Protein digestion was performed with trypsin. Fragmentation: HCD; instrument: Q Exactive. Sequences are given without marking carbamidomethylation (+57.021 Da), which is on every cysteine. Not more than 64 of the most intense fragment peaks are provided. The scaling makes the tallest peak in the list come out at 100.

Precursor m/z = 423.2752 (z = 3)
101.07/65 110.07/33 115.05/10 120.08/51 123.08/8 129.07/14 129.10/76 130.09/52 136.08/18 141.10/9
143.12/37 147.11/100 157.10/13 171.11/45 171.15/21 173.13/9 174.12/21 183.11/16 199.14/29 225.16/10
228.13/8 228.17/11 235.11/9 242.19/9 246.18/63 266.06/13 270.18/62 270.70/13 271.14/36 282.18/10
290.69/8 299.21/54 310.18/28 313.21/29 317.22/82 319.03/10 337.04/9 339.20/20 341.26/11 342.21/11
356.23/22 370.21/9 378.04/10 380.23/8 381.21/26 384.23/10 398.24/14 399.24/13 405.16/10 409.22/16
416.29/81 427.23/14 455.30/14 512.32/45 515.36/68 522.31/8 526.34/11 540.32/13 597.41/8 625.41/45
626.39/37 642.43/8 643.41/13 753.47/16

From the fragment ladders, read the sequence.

Precursor at m/z 423.2752 and 3+, hence neutral mass 1266.804 Da.

The y ladder begins at 19.018 (water plus a proton) and is read from the C-terminus:
y1 147.11: +128.09 = K
y2 246.18: +99.07 = V
y3 317.22: +71.04 = A
y4 416.29: +99.07 = V
y5 515.36: +99.07 = V
y6 643.41: +128.05 = Q
The gap from the last y ion to the whole peptide (MH+) is 624.40, which corresponds to a gap that this step does not resolve

The b series is read from the N-terminus and starts from a proton (1.007):
b 356.23: +355.22 = a gap that this step does not resolve
b 455.30: +99.07 = V
b 512.32: +57.02 = G
b 625.41: +113.09 = L/I
b 753.47: +128.06 = Q

Partial sequence: <gap 355.22>VGLQVVAVK. L stands for leucine or isoleucine, which have the same mass.

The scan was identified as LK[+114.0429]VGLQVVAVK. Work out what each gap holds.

LK[+114.0429] weighs 355.222, for the gap of 355.22.
Peptide mass: 1266.802 Da (calculated).

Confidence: firm, 99%
Interpreted peaks: 147.11 y1; 317.22 y3; 416.29 y4; 129.10 y1-H2O; 515.36 y5; 101.07 imm(Q); 246.18 y2; 270.18 int VGL; 299.21 y3-H2O; 130.09 y1-NH3; 171.11 int GL; 512.32 b4; 625.41 b5; 626.39 y6-NH3; 143.12 int GL-CO; 199.14 int VV; 313.21 b5²⁺; 356.23 b2; 171.15 int VV-CO; 339.20 b2-NH3; 753.47 b6; 455.30 b3; 398.24 int VGLQ; 399.24 int K[+114.0429]VG; 157.10 int VG; 643.41 y6; 342.21 int K[+114.0429]V; 228.17 y2-H2O; 597.41 a5; 228.13 int QV